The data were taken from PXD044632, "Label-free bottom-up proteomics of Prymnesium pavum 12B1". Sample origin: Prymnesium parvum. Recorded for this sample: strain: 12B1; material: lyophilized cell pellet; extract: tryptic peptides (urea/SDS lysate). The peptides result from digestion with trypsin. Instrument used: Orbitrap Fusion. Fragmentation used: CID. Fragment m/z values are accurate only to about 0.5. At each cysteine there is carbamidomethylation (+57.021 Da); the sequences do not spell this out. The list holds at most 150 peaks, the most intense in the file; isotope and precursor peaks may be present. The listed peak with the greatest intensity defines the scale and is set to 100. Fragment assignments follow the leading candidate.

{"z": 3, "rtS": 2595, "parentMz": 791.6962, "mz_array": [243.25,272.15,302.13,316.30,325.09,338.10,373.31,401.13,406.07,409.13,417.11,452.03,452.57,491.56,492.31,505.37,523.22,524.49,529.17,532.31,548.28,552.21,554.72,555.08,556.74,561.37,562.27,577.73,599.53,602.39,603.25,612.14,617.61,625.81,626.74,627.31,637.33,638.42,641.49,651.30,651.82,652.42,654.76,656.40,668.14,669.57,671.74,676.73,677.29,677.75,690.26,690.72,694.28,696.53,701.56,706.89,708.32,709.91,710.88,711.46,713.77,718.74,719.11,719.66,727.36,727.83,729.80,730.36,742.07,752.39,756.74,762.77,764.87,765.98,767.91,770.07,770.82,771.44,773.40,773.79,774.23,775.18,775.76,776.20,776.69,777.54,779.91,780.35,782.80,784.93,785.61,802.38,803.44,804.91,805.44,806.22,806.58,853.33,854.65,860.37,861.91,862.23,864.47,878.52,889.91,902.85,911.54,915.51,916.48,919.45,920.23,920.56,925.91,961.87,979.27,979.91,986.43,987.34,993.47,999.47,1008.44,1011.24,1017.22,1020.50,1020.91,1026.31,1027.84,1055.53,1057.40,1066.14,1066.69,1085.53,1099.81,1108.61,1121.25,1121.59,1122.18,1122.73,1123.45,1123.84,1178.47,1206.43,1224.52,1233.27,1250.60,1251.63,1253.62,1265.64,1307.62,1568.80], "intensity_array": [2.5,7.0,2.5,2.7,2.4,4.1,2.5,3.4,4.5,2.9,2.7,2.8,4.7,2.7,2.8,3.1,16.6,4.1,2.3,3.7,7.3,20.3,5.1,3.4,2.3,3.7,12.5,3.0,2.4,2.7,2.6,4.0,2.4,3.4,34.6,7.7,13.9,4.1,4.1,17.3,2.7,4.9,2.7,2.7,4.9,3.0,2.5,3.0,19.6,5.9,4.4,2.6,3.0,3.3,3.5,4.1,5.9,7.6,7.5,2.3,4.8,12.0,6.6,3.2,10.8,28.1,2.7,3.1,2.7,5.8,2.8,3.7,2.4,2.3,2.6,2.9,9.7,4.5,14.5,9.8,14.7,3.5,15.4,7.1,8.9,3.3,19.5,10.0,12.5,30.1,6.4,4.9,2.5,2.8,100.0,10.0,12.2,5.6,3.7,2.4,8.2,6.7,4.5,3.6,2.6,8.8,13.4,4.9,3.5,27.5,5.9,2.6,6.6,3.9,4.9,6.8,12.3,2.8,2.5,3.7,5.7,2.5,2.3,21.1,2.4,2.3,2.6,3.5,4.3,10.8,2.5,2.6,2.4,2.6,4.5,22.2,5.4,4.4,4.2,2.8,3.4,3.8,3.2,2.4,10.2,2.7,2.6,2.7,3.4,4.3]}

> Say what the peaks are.
y2 at 338.10; y4 at 523.22; y5 at 637.33; y6 at 708.32; y7 at 805.44; y8 at 919.45; y9 at 1020.50; y10 at 1121.59; y11 at 1250.60; y11 2+ at 625.81; y13 2+ at 729.80; y15 2+ at 861.91; y16 2+ at 911.54; y18 2+ at 1008.44; y19 2+ at 1066.14; b5 at 552.21; b6 at 651.30; b7 at 752.39; b8 at 915.51; b9 at 986.43; b10 at 1123.45; b10 2+ at 562.27; b11 2+ at 626.74; b12 2+ at 677.29; b13 2+ at 727.83; b14 at 1568.80; b14 2+ at 784.93; b13-H2O 2+ at 718.74; b14-H2O 2+ at 775.76; y5 iso1 at 638.42; b8 iso1 at 916.48; b9 iso1 at 987.34; y11 iso1 at 1251.63

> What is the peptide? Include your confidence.
IEDGHVTYAHETTNPANANYR
Probability correct: 99%

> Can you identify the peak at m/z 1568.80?
m/z 1568.80 is b14: the first 14 residues (IEDGHVTYAHETTN), charge 1+.

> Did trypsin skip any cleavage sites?
No missed sites.

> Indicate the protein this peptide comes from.
Ciliary microtubule inner protein 2A-C-like domain-containing protein (AB1Y20_002407, A0AB34JB08), residues 373 to 393.

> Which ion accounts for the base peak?
That's y7 at m/z 805.44, in other words the last 7 residues (PANANYR), charge 1+.